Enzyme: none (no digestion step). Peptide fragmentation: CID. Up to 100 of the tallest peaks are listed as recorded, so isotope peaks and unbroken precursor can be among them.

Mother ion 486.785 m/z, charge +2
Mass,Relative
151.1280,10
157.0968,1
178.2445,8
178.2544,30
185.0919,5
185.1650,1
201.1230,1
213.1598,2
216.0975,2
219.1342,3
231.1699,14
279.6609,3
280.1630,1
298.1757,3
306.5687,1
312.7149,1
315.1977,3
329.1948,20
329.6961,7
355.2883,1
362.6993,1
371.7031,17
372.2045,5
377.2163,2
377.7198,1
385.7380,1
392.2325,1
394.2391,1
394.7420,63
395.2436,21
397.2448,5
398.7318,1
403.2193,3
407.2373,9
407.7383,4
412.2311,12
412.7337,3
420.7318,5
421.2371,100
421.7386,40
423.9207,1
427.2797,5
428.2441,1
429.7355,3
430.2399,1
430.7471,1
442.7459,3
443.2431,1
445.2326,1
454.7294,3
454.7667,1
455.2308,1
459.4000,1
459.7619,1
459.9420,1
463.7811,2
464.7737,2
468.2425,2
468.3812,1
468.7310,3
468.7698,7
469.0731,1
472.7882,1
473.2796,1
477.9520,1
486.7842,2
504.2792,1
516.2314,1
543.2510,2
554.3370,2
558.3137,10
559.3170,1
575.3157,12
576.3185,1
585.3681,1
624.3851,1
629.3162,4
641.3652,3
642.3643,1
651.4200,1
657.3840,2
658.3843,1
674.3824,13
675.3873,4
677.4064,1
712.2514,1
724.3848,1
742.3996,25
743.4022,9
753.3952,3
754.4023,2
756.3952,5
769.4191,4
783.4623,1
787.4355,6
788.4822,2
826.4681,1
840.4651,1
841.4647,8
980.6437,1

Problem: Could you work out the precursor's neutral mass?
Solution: By the relation M = (m/z − 1.00728) × 2, M is 971.555 Da.

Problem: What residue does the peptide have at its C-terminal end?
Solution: L/I, leucine or isoleucine.

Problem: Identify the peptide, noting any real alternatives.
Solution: {"SPHGHILVL": "99%"}

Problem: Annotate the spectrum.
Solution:
| m/z | ion |
|---|---|
| 157.10 | a2 |
| 185.09 | b2 |
| 213.16 | y2-H2O |
| 231.17 | y2 |
| 362.70 | b7-H2O^2 |
| 371.70 | b7^2 |
| 372.20 | b7^2 M+1 |
| 394.74 | y7^2 |
| 395.24 | y7^2 M+1 |
| 412.23 | b8-H2O^2 |
| 412.73 | b8-H2O^2 M+1 |
| 421.24 | b8^2 |
| 421.74 | b8^2 M+1 |
| 445.23 | int HGHI |
| 486.78 | precursor^2 |
| 516.23 | b5 |
| 629.32 | b6 |
| 651.42 | y6 |
| 724.38 | b7-H2O |
| 742.40 | b7 |
| 743.40 | b7 M+1 |
| 788.48 | y7 |
| 841.46 | b8 |

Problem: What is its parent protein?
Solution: Eukaryotic translation initiation factor 2A (EIF2A, Q9BY44), residues 323 to 331.

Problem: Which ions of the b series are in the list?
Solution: b2, b5, b6, b7 and b8.

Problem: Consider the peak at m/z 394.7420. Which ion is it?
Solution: m/z 394.7420 is assigned as y7^2, that is, the last 7 residues (HGHILVL), charge 2+.